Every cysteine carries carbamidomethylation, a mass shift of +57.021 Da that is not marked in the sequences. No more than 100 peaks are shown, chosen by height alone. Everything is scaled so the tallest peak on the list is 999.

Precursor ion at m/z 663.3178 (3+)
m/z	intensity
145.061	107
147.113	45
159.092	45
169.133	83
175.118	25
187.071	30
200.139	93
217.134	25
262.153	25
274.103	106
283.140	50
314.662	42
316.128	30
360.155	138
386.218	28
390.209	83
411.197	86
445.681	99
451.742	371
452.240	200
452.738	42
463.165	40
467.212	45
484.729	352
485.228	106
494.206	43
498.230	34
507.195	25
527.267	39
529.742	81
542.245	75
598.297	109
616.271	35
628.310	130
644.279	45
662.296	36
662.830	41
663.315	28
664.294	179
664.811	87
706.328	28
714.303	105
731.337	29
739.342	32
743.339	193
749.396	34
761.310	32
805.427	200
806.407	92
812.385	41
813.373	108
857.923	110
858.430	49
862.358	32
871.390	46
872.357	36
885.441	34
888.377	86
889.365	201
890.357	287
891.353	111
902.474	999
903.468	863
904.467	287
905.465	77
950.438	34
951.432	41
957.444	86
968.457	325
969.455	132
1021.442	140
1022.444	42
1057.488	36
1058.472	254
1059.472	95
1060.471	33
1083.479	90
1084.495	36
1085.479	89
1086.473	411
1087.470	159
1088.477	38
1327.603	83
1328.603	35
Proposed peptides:
#1 SGQ[Deamidated]SEDRQ[Deamidated]PVPGQQMTLK - 0.90
Modifications: deamidation on Q3 and deamidation on Q8; Elemental formula: C81H134N24O32S; Monoisotopic mass: 1986.9317 Da; Precursor mass error: -0.0 ppm; Explained intensity: 43%; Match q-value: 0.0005; Protein: Complement C3 (C3, P01024); Residues the ladder does not order: S1-G2, S4-R7, G12-L17
Annotated peaks: b2 at 145.061; y1 at 147.113; internal GQ[Deamidated] at 187.071; b3 at 274.103; internal PGQ at 283.140; internal PGQQ at 411.197; b8++ at 445.681; y8++ at 451.742; y8++ M+1 at 452.240; y8++ M+2 at 452.738; b9++ at 494.206; internal DRQ[Deamidated]P at 498.230; precursor+++ at 663.315; b7 at 761.310; y7 at 805.427; y15++ at 857.923; y15++ M+1 at 858.430; a8 at 862.358; y8-NH3 at 885.441; b8 at 890.357; b8 M+1 at 891.353; y8 at 902.474; a10 at 1058.472; a10 M+1 at 1059.472; a10 M+2 at 1060.471; b10 at 1086.473; b10 M+1 at 1087.470; b10 M+2 at 1088.477

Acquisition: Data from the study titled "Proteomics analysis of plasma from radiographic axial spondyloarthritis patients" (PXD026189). Sample source (organism): Homo sapiens. The sample: material: depleted plasma; treatment: adalimumab; clinical group: axial spondyloarthritis, non-responder. Protein cleavage by trypsin. Mass spectrometer: Q Exactive HF.